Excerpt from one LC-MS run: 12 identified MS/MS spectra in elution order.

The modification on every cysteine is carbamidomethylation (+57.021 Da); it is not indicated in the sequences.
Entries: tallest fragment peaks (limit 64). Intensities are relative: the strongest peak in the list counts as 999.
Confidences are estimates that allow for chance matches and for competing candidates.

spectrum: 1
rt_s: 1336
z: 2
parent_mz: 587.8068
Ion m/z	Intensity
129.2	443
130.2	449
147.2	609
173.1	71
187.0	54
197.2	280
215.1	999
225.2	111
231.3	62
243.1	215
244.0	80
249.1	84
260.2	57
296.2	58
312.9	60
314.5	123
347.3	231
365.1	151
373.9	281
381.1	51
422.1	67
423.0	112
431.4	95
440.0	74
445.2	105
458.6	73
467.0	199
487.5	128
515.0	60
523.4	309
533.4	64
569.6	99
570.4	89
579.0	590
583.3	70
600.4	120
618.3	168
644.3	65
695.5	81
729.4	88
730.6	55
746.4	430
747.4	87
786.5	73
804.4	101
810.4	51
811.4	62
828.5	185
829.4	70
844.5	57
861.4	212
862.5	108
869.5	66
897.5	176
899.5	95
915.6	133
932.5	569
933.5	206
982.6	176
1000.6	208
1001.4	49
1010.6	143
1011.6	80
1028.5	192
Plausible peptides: {"ELADQRDSLK": 0.99}
Calculated monoisotopic mass: 1173.5990 Da | Observed mass: 1173.599 Da
Peak assignments:
* 129.2 = y1-H2O
* 130.2 = y1-NH3
* 147.2 = y1
* 215.1 = a2
* 225.2 = b2-H2O
* 243.1 = b2
* 260.2 = y2
* 296.2 = b3-H2O
* 347.3 = y3
* 373.9 = y6++
* 431.4 = y7++
* 445.2 = y4-NH3
* 467.0 = y8++
* 523.4 = y9++
* 579.0 = prec-H2O++
* 600.4 = y5-H2O
* 618.3 = y5
* 695.5 = b6-H2O
* 729.4 = y6-NH3
* 746.4 = y6
* 747.4 = y6 iso1
* 810.4 = b7-H2O
* 811.4 = b7-NH3
* 828.5 = b7
* 829.4 = b7 iso1
* 844.5 = y7-NH3
* 861.4 = y7
* 862.5 = y7 iso1
* 897.5 = b8-H2O
* 932.5 = y8
* 933.5 = y8 iso1
* 1010.6 = b9-H2O
* 1011.6 = b9-H2O iso1
* 1028.5 = b9

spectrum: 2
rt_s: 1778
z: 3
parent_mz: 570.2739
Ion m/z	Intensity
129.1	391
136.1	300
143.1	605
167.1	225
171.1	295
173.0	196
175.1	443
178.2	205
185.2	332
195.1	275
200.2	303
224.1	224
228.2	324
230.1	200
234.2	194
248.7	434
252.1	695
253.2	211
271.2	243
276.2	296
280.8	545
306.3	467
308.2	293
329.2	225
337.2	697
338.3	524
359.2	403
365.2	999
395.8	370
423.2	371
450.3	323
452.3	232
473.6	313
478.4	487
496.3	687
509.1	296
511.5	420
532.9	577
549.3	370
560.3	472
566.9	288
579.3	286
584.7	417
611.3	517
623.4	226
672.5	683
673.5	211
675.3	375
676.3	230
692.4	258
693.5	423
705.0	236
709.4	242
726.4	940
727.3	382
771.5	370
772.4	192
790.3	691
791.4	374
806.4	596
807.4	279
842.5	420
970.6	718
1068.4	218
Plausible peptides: {"IGGHLVDNIDDHM(ox)TR": 0.99}
Calculated monoisotopic mass: 1707.7999 Da | Observed mass: 1707.800 Da
Peak assignments:
* 143.1 = a2
* 171.1 = b2
* 175.1 = y1
* 200.2 = a3
* 228.2 = b3
* 276.2 = y2
* 280.8 = y4++
* 365.2 = b4
* 423.2 = y3
* 452.3 = y7++
* 478.4 = b5
* 532.9 = y14+++
* 560.3 = y4
* 566.9 = y9++
* 675.3 = y5
* 692.4 = b7
* 790.3 = y6
* 791.4 = y6 iso1
* 806.4 = b8
* 807.4 = b8 iso1

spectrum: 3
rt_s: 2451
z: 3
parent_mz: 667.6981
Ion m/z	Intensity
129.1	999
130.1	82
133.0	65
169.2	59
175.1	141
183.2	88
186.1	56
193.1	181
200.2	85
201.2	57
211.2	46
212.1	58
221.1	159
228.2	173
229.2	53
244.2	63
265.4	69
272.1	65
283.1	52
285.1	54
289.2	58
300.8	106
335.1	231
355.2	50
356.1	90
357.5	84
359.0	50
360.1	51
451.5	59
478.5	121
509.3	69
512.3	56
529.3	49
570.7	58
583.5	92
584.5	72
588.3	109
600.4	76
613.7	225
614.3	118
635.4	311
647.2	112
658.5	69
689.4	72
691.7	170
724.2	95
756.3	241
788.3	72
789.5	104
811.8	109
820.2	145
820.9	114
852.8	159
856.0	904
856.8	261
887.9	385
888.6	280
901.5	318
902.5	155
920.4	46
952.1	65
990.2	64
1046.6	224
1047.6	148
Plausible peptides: {"VKAQEIM(ox)TELEIAPTRR": 0.99}
Calculated monoisotopic mass: 2000.0725 Da | Observed mass: 2000.072 Da
Peak assignments:
* 175.1 = y1
* 200.2 = a2
* 211.2 = b2-NH3
* 228.2 = b2
* 265.4 = y4++
* 300.8 = y5++
* 335.1 = b6++
* 357.5 = y6++
* 478.5 = y8++
* 512.3 = y4-NH3
* 529.3 = y4
* 600.4 = y5
* 887.9 = y15++
* 1046.6 = b9
* 1047.6 = b9 iso1

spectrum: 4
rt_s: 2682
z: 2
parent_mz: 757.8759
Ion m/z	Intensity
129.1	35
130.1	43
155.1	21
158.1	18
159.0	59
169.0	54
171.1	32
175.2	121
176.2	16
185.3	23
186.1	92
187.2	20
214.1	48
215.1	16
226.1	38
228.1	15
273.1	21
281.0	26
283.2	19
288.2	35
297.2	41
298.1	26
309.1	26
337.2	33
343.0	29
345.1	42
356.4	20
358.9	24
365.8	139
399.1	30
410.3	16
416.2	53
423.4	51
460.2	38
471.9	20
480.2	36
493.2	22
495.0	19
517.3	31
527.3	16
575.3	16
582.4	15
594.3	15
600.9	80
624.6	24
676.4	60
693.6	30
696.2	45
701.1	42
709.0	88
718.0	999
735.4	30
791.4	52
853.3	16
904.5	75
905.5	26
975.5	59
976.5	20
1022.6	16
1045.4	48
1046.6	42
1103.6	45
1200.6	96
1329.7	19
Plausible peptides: {"GQEPGAALDTDTALR": 0.99}
Calculated monoisotopic mass: 1513.7372 Da | Observed mass: 1513.737 Da
Peak assignments:
* 169.0 = b2-NH3
* 175.2 = y1
* 186.1 = b2
* 288.2 = y2
* 297.2 = b3-H2O
* 460.2 = y4
* 575.3 = y5
* 594.3 = b7-NH3
* 600.9 = y12++
* 676.4 = y6
* 791.4 = y7
* 904.5 = y8
* 905.5 = y8 iso1
* 975.5 = y9
* 976.5 = y9 iso1
* 1103.6 = y11
* 1200.6 = y12

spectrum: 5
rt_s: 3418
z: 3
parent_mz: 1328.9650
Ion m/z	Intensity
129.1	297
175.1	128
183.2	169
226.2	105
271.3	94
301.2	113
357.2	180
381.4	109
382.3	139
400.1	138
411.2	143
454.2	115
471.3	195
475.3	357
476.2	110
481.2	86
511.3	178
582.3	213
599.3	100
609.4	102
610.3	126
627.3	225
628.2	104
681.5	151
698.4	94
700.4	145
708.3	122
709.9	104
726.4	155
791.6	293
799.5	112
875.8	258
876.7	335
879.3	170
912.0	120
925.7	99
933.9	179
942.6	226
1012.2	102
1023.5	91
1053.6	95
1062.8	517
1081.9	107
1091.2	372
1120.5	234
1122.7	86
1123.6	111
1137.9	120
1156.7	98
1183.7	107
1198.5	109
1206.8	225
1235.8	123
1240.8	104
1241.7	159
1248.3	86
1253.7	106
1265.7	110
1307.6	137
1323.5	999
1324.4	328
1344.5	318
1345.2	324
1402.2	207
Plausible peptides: {"KVENGVVTDQIDYLTADEEDRHVVAQANSPTDENGR": 0.90}
Calculated monoisotopic mass: 3983.8733 Da | Observed mass: 3983.873 Da
Peak assignments:
* 175.1 = y1
* 357.2 = b3
* 454.2 = b4-NH3
* 471.3 = b4
* 475.3 = y4
* 476.2 = y4 iso1
* 609.4 = b6-H2O
* 610.3 = b6-NH3
* 627.3 = b6
* 628.2 = b6 iso1
* 708.3 = b7-H2O
* 726.4 = b7
* 799.5 = a8
* 876.7 = b23+++
* 942.6 = b9
* 1062.8 = y19++
* 1183.7 = b11
* 1344.5 = y24++

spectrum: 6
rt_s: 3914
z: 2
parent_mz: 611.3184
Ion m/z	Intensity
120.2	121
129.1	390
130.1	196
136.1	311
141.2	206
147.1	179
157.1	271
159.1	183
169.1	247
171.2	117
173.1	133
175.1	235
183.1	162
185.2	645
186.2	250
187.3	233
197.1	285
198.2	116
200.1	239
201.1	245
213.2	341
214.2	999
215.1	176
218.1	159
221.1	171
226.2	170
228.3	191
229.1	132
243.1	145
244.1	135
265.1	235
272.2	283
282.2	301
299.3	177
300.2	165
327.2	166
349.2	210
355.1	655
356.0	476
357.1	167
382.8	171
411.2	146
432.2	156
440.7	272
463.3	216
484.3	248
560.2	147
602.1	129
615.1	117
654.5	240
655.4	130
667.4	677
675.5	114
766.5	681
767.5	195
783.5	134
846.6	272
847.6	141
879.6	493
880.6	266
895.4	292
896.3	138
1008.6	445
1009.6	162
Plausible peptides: {"VNLEVGFNMAK": 0.99}
Calculated monoisotopic mass: 1220.6223 Da | Observed mass: 1220.622 Da
Peak assignments:
* 120.2 = imm. F
* 129.1 = y1-H2O
* 147.1 = y1
* 197.1 = b2-NH3
* 200.1 = y2-H2O
* 214.2 = b2
* 218.1 = y2
* 299.3 = a3
* 327.2 = b3
* 349.2 = y3
* 463.3 = y4
* 667.4 = y6
* 766.5 = y7
* 767.5 = y7 iso1
* 895.4 = y8
* 896.3 = y8 iso1
* 1008.6 = y9
* 1009.6 = y9 iso1

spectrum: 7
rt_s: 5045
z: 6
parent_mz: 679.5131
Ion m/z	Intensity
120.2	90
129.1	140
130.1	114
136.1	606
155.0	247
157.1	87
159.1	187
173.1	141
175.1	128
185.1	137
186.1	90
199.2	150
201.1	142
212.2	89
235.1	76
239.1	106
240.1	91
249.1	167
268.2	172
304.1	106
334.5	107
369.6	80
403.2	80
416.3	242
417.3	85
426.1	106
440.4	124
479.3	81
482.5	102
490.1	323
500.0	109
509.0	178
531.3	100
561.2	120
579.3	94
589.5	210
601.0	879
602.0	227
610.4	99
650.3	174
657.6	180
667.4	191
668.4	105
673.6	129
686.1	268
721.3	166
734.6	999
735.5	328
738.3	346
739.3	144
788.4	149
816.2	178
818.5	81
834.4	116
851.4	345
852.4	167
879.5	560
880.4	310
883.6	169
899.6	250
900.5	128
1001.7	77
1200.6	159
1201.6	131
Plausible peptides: {"QHSENAALIAEFLDGHPAVQTVLYPGLPSHPNHDVAAR": 0.90}
Calculated monoisotopic mass: 4071.0351 Da | Observed mass: 4071.035 Da
Peak assignments:
* 120.2 = imm. F
* 136.1 = imm. Y
* 157.1 = y1-H2O
* 159.1 = y3++
* 175.1 = y1
* 249.1 = b2-NH3
* 369.6 = b7++
* 416.3 = y4
* 417.3 = y4 iso1
* 426.1 = b8++
* 440.4 = y8++
* 509.0 = y9++
* 531.3 = y5
* 579.3 = b5-NH3
* 601.0 = y11++
* 650.3 = b6-NH3 or y6-H2O
* 657.6 = y12++
* 667.4 = b6
* 668.4 = y6
* 721.3 = b7-NH3
* 734.6 = y14++
* 738.3 = b7
* 739.3 = b7 iso1
* 851.4 = b8
* 852.4 = b8 iso1
* 879.5 = y8
* 880.4 = y8 iso1
* 1200.6 = y11
* 1201.6 = y11 iso1

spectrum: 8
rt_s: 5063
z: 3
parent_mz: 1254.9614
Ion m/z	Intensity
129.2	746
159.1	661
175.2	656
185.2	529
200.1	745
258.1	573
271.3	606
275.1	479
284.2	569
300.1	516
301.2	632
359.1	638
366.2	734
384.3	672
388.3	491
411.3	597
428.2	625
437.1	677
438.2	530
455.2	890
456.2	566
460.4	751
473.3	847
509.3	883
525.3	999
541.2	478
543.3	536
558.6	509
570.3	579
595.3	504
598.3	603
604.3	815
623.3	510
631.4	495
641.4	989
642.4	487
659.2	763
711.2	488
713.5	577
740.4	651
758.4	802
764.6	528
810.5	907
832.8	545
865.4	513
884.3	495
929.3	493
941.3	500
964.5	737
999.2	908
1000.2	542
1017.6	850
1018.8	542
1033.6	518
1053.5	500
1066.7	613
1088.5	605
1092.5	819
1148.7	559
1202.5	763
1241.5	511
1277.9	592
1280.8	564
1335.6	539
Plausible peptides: {"AGATTAWVPSPTAATLHAMHYHQVDVFAVQSELAGK": 0.90}
Calculated monoisotopic mass: 3761.8624 Da | Observed mass: 3761.862 Da
Peak assignments:
* 129.2 = b2 or y1-H2O
* 159.1 = imm. W
* 200.1 = b3
* 275.1 = y3
* 301.2 = b4
* 388.3 = y4
* 473.3 = b6
* 604.3 = y6
* 641.4 = b7-H2O
* 642.4 = b7-H2O iso1
* 758.4 = b8
* 1148.7 = y11

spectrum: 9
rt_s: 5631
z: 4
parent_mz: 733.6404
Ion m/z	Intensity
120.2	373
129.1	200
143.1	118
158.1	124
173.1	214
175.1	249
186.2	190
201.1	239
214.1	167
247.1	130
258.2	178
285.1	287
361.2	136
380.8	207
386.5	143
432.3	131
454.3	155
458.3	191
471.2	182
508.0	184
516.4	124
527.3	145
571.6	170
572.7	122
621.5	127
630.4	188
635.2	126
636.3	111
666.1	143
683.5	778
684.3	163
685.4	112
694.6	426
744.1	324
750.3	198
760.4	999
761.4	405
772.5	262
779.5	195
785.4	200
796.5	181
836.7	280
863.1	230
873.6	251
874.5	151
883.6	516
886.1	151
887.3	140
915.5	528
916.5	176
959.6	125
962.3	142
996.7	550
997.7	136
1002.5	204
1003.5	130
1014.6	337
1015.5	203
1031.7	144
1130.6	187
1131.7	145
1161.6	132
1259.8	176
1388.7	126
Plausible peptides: {"VADKIEAGMVFVNAVGAEGAELPFGGVKR": 0.99}
Calculated monoisotopic mass: 2930.5324 Da | Observed mass: 2930.532 Da
Peak assignments:
* 120.2 = imm. F
* 158.1 = y1-NH3
* 175.1 = y1
* 258.2 = a3
* 380.8 = y7++
* 458.3 = b9++
* 508.0 = b10++
* 516.4 = y5
* 527.3 = b5
* 630.4 = y12++
* 666.1 = y13++
* 694.6 = y14++
* 744.1 = y15++
* 760.4 = y7
* 761.4 = y7 iso1
* 779.5 = y16++
* 836.7 = y17++
* 873.6 = y8
* 874.5 = y8 iso1
* 886.1 = y18++
* 915.5 = b9
* 916.5 = b9 iso1
* 959.6 = y19++
* 1002.5 = y9
* 1003.5 = y9 iso1
* 1014.6 = b10
* 1015.5 = b10 iso1
* 1130.6 = y11
* 1131.7 = y11 iso1
* 1161.6 = b11
* 1259.8 = y25++ or y12

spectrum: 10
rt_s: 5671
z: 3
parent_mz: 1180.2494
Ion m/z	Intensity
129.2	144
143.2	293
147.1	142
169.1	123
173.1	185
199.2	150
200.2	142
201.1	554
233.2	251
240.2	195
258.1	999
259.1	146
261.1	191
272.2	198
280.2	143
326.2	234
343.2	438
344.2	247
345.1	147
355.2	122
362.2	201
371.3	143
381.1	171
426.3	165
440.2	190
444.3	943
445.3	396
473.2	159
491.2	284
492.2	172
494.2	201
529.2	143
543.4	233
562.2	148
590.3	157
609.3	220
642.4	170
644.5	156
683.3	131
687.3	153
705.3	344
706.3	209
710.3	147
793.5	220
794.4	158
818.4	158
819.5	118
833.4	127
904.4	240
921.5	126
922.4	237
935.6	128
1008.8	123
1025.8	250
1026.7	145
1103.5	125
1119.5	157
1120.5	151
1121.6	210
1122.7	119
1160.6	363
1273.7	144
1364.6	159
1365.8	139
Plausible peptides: {"AEGIPYTEVDIEGDPAAAEFVGSVNGGNHVVPTVK": 0.90}
Calculated monoisotopic mass: 3537.7264 Da | Observed mass: 3537.726 Da
Peak assignments:
* 147.1 = y1
* 173.1 = a2
* 201.1 = b2
* 240.2 = b3-H2O
* 258.1 = b3
* 272.2 = y5++
* 343.2 = a4
* 371.3 = b4
* 426.3 = y4-H2O
* 440.2 = a5
* 444.3 = y4
* 543.4 = y5
* 642.4 = y6
* 1025.8 = y21++
* 1121.6 = y11
* 1122.7 = y11 iso1
* 1364.6 = y14
* 1365.8 = y14 iso1

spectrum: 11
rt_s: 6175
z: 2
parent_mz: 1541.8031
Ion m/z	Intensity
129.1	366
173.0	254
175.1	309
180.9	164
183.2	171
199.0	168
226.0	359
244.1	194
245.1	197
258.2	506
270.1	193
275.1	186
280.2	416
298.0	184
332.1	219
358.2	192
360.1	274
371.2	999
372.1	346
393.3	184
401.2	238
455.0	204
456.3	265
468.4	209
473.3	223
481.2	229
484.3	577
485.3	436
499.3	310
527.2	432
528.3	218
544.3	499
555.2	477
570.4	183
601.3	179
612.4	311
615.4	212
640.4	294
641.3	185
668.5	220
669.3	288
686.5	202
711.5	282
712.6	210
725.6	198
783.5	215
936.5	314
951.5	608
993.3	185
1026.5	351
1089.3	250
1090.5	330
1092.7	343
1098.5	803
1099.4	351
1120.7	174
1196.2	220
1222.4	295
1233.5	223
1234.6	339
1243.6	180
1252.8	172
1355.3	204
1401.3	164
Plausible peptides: {"GVPCLIAIDQDPKGEGQALALSYAAAIGGAR": 0.90}
Calculated monoisotopic mass: 3081.5917 Da | Observed mass: 3081.592 Da
Peak assignments:
* 129.1 = a2
* 175.1 = y1
* 226.0 = a3
* 360.1 = y4
* 456.3 = y5-NH3
* 473.3 = y5
* 499.3 = a5
* 527.2 = b5
* 544.3 = y6
* 612.4 = a6
* 615.4 = y7
* 640.4 = b6
* 668.5 = y8-H2O
* 669.3 = y8-NH3
* 686.5 = y8
* 711.5 = b7
* 936.5 = y10
* 951.5 = y20++
* 1120.7 = y12
* 1222.4 = y25++
* 1234.6 = b24++

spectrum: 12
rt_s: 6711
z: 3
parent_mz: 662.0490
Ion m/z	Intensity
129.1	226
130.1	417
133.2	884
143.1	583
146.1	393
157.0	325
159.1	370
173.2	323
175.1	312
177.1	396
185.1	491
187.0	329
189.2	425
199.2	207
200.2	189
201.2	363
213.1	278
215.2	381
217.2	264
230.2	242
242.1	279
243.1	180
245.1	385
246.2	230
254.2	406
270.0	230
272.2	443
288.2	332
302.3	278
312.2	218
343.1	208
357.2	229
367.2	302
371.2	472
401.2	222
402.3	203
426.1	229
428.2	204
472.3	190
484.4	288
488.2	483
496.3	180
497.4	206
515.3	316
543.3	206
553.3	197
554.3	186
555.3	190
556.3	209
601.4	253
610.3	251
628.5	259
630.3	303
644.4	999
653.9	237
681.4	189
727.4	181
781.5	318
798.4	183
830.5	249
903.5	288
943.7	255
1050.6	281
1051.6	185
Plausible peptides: {"LASIVSGVAQALLTADTLAAV": 0.90}
Calculated monoisotopic mass: 1983.1252 Da | Observed mass: 1983.125 Da
Peak assignments:
* 157.0 = a2
* 185.1 = b2
* 189.2 = y2
* 242.1 = y3-H2O
* 254.2 = b3-H2O
* 272.2 = b3
* 357.2 = a4
* 367.2 = b4-H2O
* 484.4 = b5
* 543.3 = a6
* 553.3 = b6-H2O
* 556.3 = b12++
* 628.5 = b7
* 727.4 = b8
* 798.4 = b9

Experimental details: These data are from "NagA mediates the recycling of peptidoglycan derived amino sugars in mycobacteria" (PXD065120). Sample origin: Mycolicibacterium smegmatis. Whole-cell proteomics of Mycobacterium smegmatis wild type and a nagA deletion mutant grown in 7H9 medium to mid-exponential phase. The study asks how loss of the GlcNAc-6-P deacetylase NagA changes cell wall related protein abundance. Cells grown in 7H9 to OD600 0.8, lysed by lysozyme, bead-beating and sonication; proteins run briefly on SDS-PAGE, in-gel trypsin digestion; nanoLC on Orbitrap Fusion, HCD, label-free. The sample: material: whole cells; medium: Middlebrook 7H9; time: mid-exponential phase (OD600 0.8); genotype: wild type. The sample was digested using trypsin. Data acquired on Orbitrap Fusion. Fragment masses are of low resolution, good to about 0.5 m/z.